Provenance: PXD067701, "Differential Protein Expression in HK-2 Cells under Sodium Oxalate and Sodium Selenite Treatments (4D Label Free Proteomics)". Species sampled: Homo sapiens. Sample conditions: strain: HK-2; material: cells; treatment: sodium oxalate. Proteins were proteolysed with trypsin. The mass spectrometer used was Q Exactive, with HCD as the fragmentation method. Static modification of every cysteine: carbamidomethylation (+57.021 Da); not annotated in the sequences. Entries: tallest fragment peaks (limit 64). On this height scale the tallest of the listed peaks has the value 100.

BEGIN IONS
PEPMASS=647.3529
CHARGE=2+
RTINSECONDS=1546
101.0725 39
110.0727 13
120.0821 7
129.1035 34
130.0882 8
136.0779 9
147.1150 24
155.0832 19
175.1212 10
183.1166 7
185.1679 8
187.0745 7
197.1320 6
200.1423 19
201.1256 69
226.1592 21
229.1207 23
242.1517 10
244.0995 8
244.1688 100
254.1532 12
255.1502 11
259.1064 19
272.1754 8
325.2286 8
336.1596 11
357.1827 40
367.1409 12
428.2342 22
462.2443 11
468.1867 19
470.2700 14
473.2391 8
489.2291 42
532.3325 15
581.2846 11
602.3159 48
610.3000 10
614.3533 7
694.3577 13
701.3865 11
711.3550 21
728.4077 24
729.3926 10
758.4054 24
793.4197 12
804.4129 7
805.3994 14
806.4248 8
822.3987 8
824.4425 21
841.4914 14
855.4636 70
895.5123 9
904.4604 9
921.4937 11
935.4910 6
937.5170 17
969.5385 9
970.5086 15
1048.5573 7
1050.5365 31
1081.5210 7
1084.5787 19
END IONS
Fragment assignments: 147.1150 y1 +K | 244.1688 y2 +P | 473.2391 y4 +ND | 610.3000 y5 +H | 711.3550 y6 +T | 824.4425 y7 +L | 937.5170 y8 +L | 229.1207 b2 +DI | 357.1827 b3 +Q | 470.2700 b4 +L | 935.4910 b8 | 1050.5365 b9 +D | 129.1035 y1-H2O | 130.0882 y1-NH3 | 226.1592 y2-H2O | 806.4248 y7-H2O | 1048.5573 y9-NH3 | 201.1256 a2 | 367.1409 int(HND) | 468.1867 int(THND) | 101.0725 immonium Q | 110.0727 immonium H
Proposed peptide: DIQLLTHNDPK
How sure: 99%
Calculated mass: 1292.6725 Da
Intensity explained: 47%
From protein: Glutamate--cysteine ligase regulatory subunit (GCLM, P48507)
Position in protein: 208-218
Protein's organism: Homo sapiens
Measured neutral mass: 1292.691 Da
Peptide ends: one end was not made by the enzyme
Order not shown by the fragments: D1-I2